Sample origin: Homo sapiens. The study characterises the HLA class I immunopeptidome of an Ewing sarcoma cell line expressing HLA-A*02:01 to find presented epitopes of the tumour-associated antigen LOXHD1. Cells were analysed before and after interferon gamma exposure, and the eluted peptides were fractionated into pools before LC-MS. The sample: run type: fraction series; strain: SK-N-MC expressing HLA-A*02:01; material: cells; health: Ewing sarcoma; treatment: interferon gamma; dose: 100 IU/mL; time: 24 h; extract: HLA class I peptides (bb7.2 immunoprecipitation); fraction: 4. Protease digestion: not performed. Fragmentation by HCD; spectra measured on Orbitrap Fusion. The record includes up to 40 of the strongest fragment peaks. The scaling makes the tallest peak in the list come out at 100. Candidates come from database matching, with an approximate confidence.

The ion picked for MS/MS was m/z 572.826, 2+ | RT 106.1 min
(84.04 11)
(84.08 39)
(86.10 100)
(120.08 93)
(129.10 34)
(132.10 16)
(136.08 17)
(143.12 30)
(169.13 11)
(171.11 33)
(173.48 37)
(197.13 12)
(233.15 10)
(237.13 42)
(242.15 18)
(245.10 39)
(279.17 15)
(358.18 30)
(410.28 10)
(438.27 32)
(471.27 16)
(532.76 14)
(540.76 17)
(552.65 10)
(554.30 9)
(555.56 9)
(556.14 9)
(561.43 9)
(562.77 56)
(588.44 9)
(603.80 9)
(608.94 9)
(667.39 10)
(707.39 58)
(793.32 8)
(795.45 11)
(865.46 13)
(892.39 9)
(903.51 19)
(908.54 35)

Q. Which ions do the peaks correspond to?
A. 237.13 (y2), 707.39 (y6), 903.51 (y8), 171.11 (b2), 242.15 (b3), 438.27 (b5), 795.45 (b8), 908.54 (b9), 143.12 (a2), 410.28 (a5), 169.13 (int PV-CO), 197.13 (int PV), 245.10 (int PM[Oxidation]), 358.18 (int PM[Oxidation]I), 471.27 (int PM[Oxidation]II), 554.30 (int PVPM[Oxidation]I), 667.39 (int PVPM[Oxidation]II), 86.10 (Imm-L/I), 120.08 (Imm-F)

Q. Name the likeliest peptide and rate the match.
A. GLAPVPM[Oxidation]IIFA
Conf.: 99%

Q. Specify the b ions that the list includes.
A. b2, b3, b5, b8 and b9.

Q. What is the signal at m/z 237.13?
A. Identity of m/z 237.13: y2 - the last 2 residues (FA), charge 1+.